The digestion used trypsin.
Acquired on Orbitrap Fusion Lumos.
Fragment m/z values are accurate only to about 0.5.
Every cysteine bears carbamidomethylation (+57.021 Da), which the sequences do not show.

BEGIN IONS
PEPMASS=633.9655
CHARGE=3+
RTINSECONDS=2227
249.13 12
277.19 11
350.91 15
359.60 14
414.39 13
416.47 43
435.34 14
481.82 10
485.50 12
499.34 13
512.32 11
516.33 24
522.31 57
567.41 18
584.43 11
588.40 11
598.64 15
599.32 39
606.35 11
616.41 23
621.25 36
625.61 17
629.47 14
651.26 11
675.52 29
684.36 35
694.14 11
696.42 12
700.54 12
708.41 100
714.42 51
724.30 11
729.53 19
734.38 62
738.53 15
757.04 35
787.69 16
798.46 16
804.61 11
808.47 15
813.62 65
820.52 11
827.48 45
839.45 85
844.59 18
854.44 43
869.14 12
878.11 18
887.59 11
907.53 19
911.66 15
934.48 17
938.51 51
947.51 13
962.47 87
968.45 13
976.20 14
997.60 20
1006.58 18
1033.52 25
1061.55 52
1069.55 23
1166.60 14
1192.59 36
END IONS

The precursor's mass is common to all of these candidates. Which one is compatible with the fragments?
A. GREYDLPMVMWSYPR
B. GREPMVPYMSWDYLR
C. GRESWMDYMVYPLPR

A fits best. Compare the matched b and y ions: 14 for A, 4 for B and 2 for C.

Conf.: 99%
Fragment matches:
435.34: y3
522.31: y4
708.41: y5
839.45: y6
938.51: y7
1069.55: y8
1166.60: y9
621.25: b5
734.38: b6
416.47: b7++
962.47: b8
481.82: b8++
1061.55: b9
1192.59: b10
854.44: b14-H2O++